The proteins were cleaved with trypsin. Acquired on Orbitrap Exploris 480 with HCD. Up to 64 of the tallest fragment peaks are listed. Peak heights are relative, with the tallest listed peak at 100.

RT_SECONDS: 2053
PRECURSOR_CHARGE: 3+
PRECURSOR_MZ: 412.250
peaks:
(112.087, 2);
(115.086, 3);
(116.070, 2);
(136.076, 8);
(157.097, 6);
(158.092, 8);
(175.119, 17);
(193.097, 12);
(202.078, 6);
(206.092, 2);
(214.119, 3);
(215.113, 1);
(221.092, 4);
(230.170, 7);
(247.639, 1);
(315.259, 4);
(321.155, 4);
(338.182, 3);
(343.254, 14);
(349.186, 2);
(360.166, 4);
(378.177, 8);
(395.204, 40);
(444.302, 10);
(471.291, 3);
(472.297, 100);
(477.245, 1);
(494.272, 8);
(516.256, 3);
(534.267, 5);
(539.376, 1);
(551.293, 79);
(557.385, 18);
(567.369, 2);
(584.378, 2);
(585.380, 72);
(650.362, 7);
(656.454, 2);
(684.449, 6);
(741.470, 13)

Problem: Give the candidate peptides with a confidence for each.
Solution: [TMT6plex]-LELVGVGYR (confidence 0.99)

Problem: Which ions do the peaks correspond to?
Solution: 175.12 y1; 338.18 y2; 395.20 y3; 494.27 y4; 247.64 y4^2; 551.29 y5; 650.36 y6; 343.25 b1; 472.30 b2; 585.38 b3; 684.45 b4; 741.47 b5; 158.09 y1-NH3; 321.16 y2-NH3; 378.18 y3-NH3; 477.25 y4-NH3; 534.27 y5-NH3; 567.37 b3-H2O; 315.26 a1; 444.30 a2; 557.39 a3; 656.45 a4; 157.10 internal VG; 193.10 internal GY-CO; 214.12 internal GVG; 221.09 internal GY; 112.09 R-NH3 immonium; 136.08 Y immonium; 230.17 intact tag

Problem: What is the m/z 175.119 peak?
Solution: The annotation at m/z 175.119 is y1, which stands for the last residue (R), charge 1+.

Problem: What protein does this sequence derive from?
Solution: Large ribosomal subunit protein uL6 (rplF, A0A1Z3W7M0, Chryseobacterium indologenes), residues 87 to 95 (shared; other genes: 1).

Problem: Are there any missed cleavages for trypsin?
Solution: No.

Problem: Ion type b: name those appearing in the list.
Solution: b1, b2, b3, b4 and b5.